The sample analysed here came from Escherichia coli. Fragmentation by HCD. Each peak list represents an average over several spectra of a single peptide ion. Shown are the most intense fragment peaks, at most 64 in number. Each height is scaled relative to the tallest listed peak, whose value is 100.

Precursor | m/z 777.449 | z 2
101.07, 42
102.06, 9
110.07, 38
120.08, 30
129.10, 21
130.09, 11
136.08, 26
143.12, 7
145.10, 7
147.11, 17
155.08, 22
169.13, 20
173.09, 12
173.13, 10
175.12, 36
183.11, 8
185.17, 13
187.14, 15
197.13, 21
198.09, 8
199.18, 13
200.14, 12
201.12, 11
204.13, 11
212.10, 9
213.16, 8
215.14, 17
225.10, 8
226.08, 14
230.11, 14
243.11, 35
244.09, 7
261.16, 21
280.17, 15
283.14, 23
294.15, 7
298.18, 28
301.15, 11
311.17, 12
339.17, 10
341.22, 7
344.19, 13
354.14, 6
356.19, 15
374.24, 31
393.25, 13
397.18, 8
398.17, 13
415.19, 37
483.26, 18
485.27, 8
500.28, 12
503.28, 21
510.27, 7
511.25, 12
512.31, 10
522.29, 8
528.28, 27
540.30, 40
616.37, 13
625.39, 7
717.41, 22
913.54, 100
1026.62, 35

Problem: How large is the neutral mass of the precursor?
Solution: Subtract 1.00728 from the m/z and multiply the result by 2: 1552.883 Da.

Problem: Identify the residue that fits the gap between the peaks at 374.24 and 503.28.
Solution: Gap 129.04: glutamate (E), residue mass 129.04.

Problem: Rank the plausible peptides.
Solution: ATQNIIPVTLELGGK
Assignment confidence: 0.99

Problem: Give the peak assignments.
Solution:
913.54 y(9)
101.07 Q immonium
540.30 int PVTLE
415.19 b(4)
243.11 int QN
1026.62 y(10)
374.24 y(4)
298.18 int PVT
528.28 b(5)
283.14 b(3)-18
717.41 y(7)
155.08 b(2)-18
503.28 y(5)
261.16 y(3)
197.13 int PV
129.10 y(1)-18
169.13 int PV-28
147.11 y(1)
215.14 int TL
187.14 int TL-28
356.19 int QNI
280.17 int PVT-18
230.11 int TQ
344.19 int TLE
616.37 y(6)
398.17 b(4)-17
500.28 a(5)
511.25 b(5)-17
173.09 b(2)
201.12 int VT
301.15 b(3)
130.09 y(1)-17
204.13 y(2)
173.13 int VT-28
212.10 int TQ-18
102.06 E immonium
485.27 y(5)-18
397.18 b(4)-18
183.11 int VT-18
145.10 a(2)
341.22 int NII
510.27 b(5)-18

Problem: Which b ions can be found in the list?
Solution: b2, b3, b4 and b5.

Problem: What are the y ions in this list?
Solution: y1, y2, y3, y4, y5, y6, y7, y9 and y10.

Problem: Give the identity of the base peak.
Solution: The peak at m/z 913.54 is the ion y(9), which here means the last 9 residues (PVTLELGGK), charge 1+.